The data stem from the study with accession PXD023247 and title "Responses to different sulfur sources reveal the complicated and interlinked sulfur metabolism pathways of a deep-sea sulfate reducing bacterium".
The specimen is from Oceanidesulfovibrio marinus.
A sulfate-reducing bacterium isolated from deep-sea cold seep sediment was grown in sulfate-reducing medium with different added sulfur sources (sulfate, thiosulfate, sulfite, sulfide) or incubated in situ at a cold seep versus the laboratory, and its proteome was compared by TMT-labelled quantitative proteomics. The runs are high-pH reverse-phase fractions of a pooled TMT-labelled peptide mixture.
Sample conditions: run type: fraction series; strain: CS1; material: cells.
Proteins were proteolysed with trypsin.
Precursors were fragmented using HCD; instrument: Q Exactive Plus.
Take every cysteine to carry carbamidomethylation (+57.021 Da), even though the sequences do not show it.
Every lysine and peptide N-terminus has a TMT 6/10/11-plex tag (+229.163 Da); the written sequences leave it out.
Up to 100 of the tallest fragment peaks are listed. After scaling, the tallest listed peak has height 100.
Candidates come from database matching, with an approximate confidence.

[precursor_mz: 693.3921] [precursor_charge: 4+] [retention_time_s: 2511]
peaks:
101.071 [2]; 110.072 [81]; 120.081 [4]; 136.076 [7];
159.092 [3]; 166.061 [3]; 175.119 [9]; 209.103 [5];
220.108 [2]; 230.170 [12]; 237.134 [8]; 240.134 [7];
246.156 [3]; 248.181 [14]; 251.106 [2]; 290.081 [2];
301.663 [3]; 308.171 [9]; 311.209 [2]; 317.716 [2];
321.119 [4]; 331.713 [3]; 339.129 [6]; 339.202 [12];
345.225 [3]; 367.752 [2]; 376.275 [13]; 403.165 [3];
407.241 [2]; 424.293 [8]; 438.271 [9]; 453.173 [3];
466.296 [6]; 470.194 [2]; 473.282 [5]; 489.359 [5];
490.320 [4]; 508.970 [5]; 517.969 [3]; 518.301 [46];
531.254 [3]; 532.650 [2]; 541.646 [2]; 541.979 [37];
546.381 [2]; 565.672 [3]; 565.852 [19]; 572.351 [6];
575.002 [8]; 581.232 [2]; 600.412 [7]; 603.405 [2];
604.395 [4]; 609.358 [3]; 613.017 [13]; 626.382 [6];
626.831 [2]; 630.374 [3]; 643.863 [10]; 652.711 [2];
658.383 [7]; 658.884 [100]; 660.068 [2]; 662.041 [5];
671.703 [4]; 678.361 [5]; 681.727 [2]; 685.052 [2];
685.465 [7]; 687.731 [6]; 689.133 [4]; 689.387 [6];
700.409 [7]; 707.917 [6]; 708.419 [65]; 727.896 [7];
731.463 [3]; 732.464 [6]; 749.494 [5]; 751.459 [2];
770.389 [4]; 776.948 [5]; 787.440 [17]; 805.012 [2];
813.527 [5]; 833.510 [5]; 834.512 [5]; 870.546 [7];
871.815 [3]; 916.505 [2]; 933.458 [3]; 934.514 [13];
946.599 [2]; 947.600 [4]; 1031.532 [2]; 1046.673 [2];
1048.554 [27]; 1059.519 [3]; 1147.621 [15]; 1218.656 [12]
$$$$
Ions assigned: y1 +R = 175.119; y2 +A = 246.156; y3 +V = 345.225; y4 +Q = 473.282; y5 +V = 572.351; y6 +Q = 700.409; y7 +S = 787.440; y8 +F = 934.514; y9 +N = 1048.554; y10 +V = 1147.621; y11 +A = 1218.656; y12^2+ +H = 678.361; y13^2+ +V = 727.896; b2^2+ +FK = 367.752; b3^2+ +L = 424.293; b6^2+ +PAD = 565.852; b8^2+ +AD = 658.884; b9^2+ +V = 708.419; b10^2+ +H = 776.948; b10^3+ = 518.301; b11^3+ +A = 541.979; b12^3+ +V = 575.002; b13^3+ +N = 613.017; b14^3+ +F = 662.041; y8-H2O = 916.505; y9-NH3 = 1031.532; precursor-NH3^4+ = 689.133; int. HA = 209.103; int. VH = 237.134; int. VHA = 308.171; int. VHAV = 407.241; imm. Q = 101.071; imm. H = 110.072; imm. F = 120.081; tag ion = 230.170; precursor-NH3^4+ iso1 = 689.387
Candidates: {"FKLPADADVHAVNFSQVQVAR": 0.99}
PTMs: only the fixed ones
Chemical formula: C120[13C]8H202N32[15N]2O34
Monoisotopic mass: 2769.5332 Da
Error: +2.2 ppm
Order not shown by the fragments: F1-K2, P4-D6, A7-D8